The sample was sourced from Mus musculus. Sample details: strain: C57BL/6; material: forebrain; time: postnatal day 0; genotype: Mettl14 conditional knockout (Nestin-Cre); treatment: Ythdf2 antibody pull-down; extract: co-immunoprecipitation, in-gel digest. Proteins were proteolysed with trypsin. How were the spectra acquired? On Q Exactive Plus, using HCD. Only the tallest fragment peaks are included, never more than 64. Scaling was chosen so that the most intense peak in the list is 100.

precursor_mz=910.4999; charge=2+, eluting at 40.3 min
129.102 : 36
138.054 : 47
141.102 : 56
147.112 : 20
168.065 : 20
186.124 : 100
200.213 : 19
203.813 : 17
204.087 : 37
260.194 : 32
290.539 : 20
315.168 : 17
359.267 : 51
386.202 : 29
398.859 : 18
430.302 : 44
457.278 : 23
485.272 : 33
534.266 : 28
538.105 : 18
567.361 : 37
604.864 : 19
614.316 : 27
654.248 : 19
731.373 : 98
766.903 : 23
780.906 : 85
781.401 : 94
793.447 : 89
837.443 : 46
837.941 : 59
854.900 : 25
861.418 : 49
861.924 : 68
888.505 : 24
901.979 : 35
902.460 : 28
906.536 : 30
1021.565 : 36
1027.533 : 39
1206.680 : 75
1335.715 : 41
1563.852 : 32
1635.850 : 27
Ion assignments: y1-18 = 129.10 | y1 = 147.11 | b1 = 186.12 | y2 = 260.19 | int(EGK) = 315.17 | y3 = 359.27 | b3 = 386.20 | y4 = 430.30 | a4 = 457.28 | b4 = 485.27 | int(PEHAV) = 534.27 | y5 = 567.36 | b5 = 614.32 | b13^2+ = 731.37 | b14^2+ = 780.91 | b14^2+ isotope = 781.40 | y7 = 793.45 | b15^2+ = 837.44 | b15^2+ isotope = 837.94 | precursor-17^2+ = 901.98 | y8 = 906.54 | y9 = 1021.57 | b9 = 1027.53 | y11 = 1206.68 | y12 = 1335.72 | y14 = 1563.85
Call: (+57.02)-KAEVEGKDLPEHAVLK (75%); K(+57.02)AEVEGKDLPEHAVLK (10%); none of these (15%)
Positional isomers that this scan does not fully resolve.
Species: Mus musculus